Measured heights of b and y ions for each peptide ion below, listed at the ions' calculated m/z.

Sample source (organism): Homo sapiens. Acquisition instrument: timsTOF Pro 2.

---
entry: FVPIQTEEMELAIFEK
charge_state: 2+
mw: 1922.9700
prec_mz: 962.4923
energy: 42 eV
MZ: [247.144, 344.197, 423.224, 457.281, 536.308, 607.345, 686.387, 720.429, 849.472, 980.512, 1075.513, 1109.555, 1238.597, 1339.645, 1467.704, 1580.788, 1677.840]
y: [15, 16, 100, 13, 31, 31, 74, 13, 40, 13, 13, 47, 40, 24, 49, 75, 56]
ann: ["b2", "b3", "y3", "b4", "y4", "y5", "b6", "y6", "y7", "y8", "b9", "y9", "y10", "y11", "y12", "y13", "y14"]

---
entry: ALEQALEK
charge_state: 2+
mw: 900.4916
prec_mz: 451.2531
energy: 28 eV
MZ: [276.155, 314.171, 389.239, 442.230, 460.277, 513.267, 588.335, 717.378, 830.462]
y: [22, 13, 35, 89, 70, 29, 100, 88, 37]
ann: ["y2", "b3", "y3", "b4", "y4", "b5", "y5", "y6", "y7"]

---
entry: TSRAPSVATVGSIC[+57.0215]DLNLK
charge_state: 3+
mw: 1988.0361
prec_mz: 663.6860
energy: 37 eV
MZ: [487.324, 699.378, 762.381, 770.416, 871.463, 944.501, 962.498, 1019.519, 1114.585, 1290.672]
y: [86, 66, 52, 18, 100, 18, 18, 62, 18, 75]
ann: ["y4", "b7", "y6", "b8", "b9", "y18²⁺", "y8", "y9", "b12", "y12"]

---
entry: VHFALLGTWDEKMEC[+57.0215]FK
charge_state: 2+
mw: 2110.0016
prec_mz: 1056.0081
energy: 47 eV
MZ: [237.135, 384.203, 454.212, 455.240, 568.324, 583.254, 681.408, 714.295, 738.430, 839.477, 842.390, 1140.584, 1269.626, 1272.539, 1430.608, 1528.762, 1543.692, 1657.804]
y: [66, 31, 66, 61, 34, 77, 79, 48, 100, 69, 13, 79, 26, 13, 71, 32, 39, 14]
ann: ["b2", "b3", "y3", "b4", "b5", "y4", "b6", "y5", "b7", "b8", "y6", "b10", "b11", "y9", "y11", "b13", "y12", "b14"]

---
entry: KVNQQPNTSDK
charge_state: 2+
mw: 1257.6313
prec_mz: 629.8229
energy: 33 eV
MZ: [450.219, 564.262, 661.315, 789.374, 910.474, 917.432]
y: [82, 78, 55, 20, 15, 100]
ann: ["y4", "y5", "y6", "y7", "b8", "y8"]

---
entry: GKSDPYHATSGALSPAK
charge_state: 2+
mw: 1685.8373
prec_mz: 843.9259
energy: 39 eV
MZ: [218.150, 315.203, 388.183, 402.235, 515.319, 586.356, 643.377, 648.299, 730.409, 785.358, 831.457, 856.395, 902.494, 957.442, 1039.553, 1044.474, 1101.496, 1172.533, 1285.617, 1299.669, 1372.649, 1540.739]
y: [61, 55, 92, 54, 53, 46, 35, 58, 58, 22, 32, 22, 27, 35, 47, 61, 50, 41, 45, 11, 100, 10]
ann: ["y2", "y3", "b4", "y4", "y5", "y6", "y7", "b6", "y8", "b7", "y9", "b8", "y10", "b9", "y11", "b10", "b11", "b12", "b13", "y13", "b14", "b16"]

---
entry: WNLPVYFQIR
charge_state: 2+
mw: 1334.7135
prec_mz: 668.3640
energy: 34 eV
MZ: [301.130, 414.214, 563.330, 726.393, 773.398, 825.462, 920.466, 922.515, 1035.599, 1149.641, 1161.609]
y: [100, 29, 31, 15, 21, 26, 7, 72, 25, 25, 28]
ann: ["b2", "b3", "y4", "y5", "b6", "y6", "b7", "y7", "y8", "y9", "b9"]

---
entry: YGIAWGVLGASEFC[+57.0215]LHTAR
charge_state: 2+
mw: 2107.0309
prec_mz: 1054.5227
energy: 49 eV
MZ: [334.176, 405.213, 484.263, 591.293, 648.314, 747.382, 757.377, 860.466, 917.488, 988.525, 1033.488, 1075.557, 1120.520, 1191.557, 1248.579, 1361.663, 1460.731, 1517.753]
y: [23, 53, 74, 49, 45, 28, 100, 21, 23, 60, 23, 96, 47, 21, 66, 26, 77, 98]
ann: ["b3", "b4", "y4", "b5", "b6", "b7", "y6", "b8", "b9", "b10", "y8", "b11", "y9", "y10", "y11", "y12", "y13", "y14"]

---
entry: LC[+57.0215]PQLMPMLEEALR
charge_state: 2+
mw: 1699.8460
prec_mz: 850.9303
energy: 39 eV
MZ: [274.122, 359.240, 488.283, 499.233, 612.317, 617.325, 730.409, 743.358, 840.411, 861.450, 958.503, 1084.535, 1089.543, 1202.627, 1330.686, 1342.620, 1427.739]
y: [100, 12, 76, 48, 43, 14, 86, 76, 61, 40, 99, 27, 35, 34, 55, 27, 48]
ann: ["b2", "y3", "y4", "b4", "b5", "y5", "y6", "b6", "b7", "y7", "y8", "b9", "y9", "y10", "y11", "b11", "y12"]

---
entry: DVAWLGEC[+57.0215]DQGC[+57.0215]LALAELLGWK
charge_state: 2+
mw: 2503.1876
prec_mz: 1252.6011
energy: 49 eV
MZ: [333.192, 390.214, 472.219, 503.298, 585.303, 616.382, 642.325, 745.424, 1000.583, 1113.667, 1174.483, 1231.505]
y: [48, 48, 79, 37, 100, 40, 56, 16, 50, 52, 76, 19]
ann: ["y2", "y3", "b4", "y4", "b5", "y5", "b6", "y6", "y9", "y10", "b10", "b11"]

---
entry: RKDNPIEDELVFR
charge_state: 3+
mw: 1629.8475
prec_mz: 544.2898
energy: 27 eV
MZ: [306.167, 322.187, 362.709, 400.230, 421.256, 484.743, 514.273, 534.340, 549.265, 663.382, 724.410, 778.409, 907.452]
y: [24, 71, 77, 41, 53, 100, 28, 41, 28, 47, 28, 88, 54]
ann: ["b5²⁺", "y2", "b6²⁺", "b3", "y3", "b8²⁺", "b4", "y4", "b9²⁺", "y5", "b6", "y6", "y7"]

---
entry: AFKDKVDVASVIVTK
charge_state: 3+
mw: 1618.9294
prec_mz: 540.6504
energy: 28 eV
MZ: [248.160, 347.229, 402.716, 452.250, 460.313, 462.235, 559.381, 579.858, 580.819, 590.330, 637.372, 646.413, 689.398, 701.419, 717.451, 804.425, 816.519, 903.493, 931.546, 1030.614, 1160.631]
y: [57, 13, 50, 79, 57, 69, 47, 100, 53, 29, 34, 20, 34, 55, 12, 47, 45, 62, 71, 27, 56]
ann: ["y2", "y3", "b7²⁺", "b8²⁺", "y4", "b4", "y5", "y11²⁺", "b11²⁺", "b5", "y12²⁺", "y6", "b6", "y13²⁺", "y7", "b7", "y8", "b8", "y9", "y10", "b11"]